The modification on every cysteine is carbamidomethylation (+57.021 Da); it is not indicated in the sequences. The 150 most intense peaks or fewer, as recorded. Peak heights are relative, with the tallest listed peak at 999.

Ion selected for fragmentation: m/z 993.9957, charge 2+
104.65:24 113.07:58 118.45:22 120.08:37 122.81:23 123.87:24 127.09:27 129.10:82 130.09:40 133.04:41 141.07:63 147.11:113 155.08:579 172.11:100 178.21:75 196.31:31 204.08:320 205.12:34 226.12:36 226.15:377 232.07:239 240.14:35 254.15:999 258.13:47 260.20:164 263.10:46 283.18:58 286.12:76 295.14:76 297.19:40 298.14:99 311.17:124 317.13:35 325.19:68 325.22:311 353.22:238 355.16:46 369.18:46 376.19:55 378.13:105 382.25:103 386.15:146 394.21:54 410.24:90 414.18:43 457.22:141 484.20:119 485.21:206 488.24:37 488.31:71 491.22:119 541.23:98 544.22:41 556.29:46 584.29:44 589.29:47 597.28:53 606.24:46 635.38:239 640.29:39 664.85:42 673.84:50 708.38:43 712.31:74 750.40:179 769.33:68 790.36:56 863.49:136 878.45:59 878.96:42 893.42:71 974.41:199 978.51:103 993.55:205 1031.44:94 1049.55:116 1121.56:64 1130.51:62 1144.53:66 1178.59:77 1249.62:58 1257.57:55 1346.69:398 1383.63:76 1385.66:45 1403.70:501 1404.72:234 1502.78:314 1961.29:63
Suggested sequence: CAPGVVGPAEADIDFDIIK (prob. 99%)
PTMs: only the fixed ones
Chemical formula: C88H139N21O29S
Calculated mass: 1985.9768 Da
Order not fixed by the main ion series: C1-A2, P3-G4, D16-I17
Identified fragments:
y1+	147.11
y2+	260.20
y4+	488.31
y5+	635.38
y6+	750.40
y7+	863.49
y8+	978.51
y9+	1049.55
y10+	1178.59
y11+	1249.62
y12+	1346.69
y12++	673.84
y13+	1403.70
y14+	1502.78
y17++	878.45
b2+	232.07
b4+	386.15
b5+	485.21
b6+	584.29
y1-H2O+	129.10
y1-NH3+	130.09
y12-H2O++	664.85
a1+	133.04
a2+	204.08
a5+	457.22
internal-APG	226.12
internal-PGV	254.15
internal-PAE	298.14
internal-APGV	325.19
internal-PGVV	353.22
internal-GPAE	355.16
internal-IDF	376.19
internal-DFD	378.13
internal-PGVVG	410.24
internal-PAEAD	484.20
internal-DIDF	491.22
immonium F	120.08

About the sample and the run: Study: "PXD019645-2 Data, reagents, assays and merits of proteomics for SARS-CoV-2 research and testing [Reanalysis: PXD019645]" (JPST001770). Protease used: trypsin. Acquisition instrument: Orbitrap Fusion Lumos.